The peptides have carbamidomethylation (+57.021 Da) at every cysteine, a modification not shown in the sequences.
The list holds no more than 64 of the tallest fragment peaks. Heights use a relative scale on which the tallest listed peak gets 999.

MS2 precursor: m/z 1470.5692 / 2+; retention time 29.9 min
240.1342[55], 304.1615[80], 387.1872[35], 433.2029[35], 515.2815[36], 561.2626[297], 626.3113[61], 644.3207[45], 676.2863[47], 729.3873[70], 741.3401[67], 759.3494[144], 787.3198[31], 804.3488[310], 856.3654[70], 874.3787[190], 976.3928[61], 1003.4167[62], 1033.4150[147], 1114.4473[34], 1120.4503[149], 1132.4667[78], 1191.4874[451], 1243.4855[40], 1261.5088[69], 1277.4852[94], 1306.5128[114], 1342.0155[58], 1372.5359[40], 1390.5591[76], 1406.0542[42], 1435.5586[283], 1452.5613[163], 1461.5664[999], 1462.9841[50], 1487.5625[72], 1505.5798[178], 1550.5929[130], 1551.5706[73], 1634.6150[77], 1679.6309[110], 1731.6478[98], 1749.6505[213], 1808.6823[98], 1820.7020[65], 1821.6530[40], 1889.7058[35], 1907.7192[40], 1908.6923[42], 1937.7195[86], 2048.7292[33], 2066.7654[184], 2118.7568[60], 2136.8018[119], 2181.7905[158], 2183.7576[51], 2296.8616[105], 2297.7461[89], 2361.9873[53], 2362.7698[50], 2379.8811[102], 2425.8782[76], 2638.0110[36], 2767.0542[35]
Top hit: EKEKEDDEEEEDEDASGGDQDQEER (99%)
Modifications: none
Chemical formula: C112H170N32O61
Theoretical neutral mass: 2939.1184 Da
Precursor mass error: +1.8 ppm
Order not shown by the fragments: G18-D19, E24-R25
Fragment assignments:
b2-H2O	240.1342
y2	304.1615
b3	387.1872
y3	433.2029
b4	515.2815
y4	561.2626
b5-H2O	626.3113
b5	644.3207
y5	676.2863
b6-H2O	741.3401
b6	759.3494
y6-NH3	787.3198
y6	804.3488
b7-H2O	856.3654
b7	874.3787
y8	976.3928
b8	1003.4167
y9	1033.4150
b9-H2O	1114.4473
y10	1120.4503
b9	1132.4667
y11	1191.4874
b10-H2O	1243.4855
b10	1261.5088
y22^2+	1277.4852
y12	1306.5128
y23^2+	1342.0155
b11-H2O	1372.5359
b11	1390.5591
y24^2+	1406.0542
y13	1435.5586
precursor-H2O^2+	1461.5664
b12-H2O	1487.5625
b12	1505.5798
y14	1550.5929
b13	1634.6150
y15	1679.6309
b14-H2O	1731.6478
b14	1749.6505
y16	1808.6823
b15	1820.7020
b16-H2O	1889.7058
b16	1907.7192
y17	1937.7195
y18-H2O	2048.7292
y18	2066.7654
b19-H2O	2118.7568
b19	2136.8018
y19	2181.7905
b21	2379.8811
y21	2425.8782

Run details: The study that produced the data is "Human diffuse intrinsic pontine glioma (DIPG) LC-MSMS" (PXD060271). organism=Homo sapiens. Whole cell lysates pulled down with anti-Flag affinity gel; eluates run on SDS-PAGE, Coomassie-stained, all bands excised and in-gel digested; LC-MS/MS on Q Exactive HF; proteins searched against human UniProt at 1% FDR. The sample: material: cells; extract: anti-Flag immunoprecipitation. Proteins were cut into peptides with trypsin. The measurements used Q Exactive HF as the mass spectrometer and HCD for fragmentation.